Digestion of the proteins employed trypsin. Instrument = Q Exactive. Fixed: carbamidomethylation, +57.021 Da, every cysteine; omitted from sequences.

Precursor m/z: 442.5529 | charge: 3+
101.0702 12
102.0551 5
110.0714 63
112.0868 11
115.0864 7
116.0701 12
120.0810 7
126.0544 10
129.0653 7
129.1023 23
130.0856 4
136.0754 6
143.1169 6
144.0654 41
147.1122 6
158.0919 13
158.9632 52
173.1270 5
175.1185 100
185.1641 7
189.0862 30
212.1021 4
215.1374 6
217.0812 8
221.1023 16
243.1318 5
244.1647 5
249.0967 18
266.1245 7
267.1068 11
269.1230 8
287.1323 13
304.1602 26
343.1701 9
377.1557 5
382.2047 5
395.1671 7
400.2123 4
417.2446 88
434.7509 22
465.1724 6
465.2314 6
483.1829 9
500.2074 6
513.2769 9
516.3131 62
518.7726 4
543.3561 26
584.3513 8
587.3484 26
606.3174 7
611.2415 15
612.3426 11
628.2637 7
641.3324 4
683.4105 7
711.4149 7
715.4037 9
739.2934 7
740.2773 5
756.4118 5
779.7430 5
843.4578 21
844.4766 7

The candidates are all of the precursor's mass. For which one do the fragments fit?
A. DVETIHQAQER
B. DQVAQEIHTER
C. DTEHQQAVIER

Option C. b and y ions with a match: 2 for A, 2 for B and 11 for C.

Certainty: high
Ions assigned:
ion	m/z
immonium Q	101.0702
immonium E	102.0551
immonium H	110.0714
immonium R-NH3	112.0868
y1-NH3	158.0919
y1	175.1185
a2	189.0862
int. IE-CO	215.1374
b2	217.0812
int. IE	243.1318
int. EH-H2O	249.0967
int. HQ	266.1245
int. EH	267.1068
y2-NH3	287.1323
y2	304.1602
int. EHQ-H2O	377.1557
int. EHQ	395.1671
y3	417.2446
b4-H2O	465.1724
b4	483.1829
y4	516.3131
y5	587.3484
b5	611.2415
y6	715.4037
b6	739.2934
y7	843.4578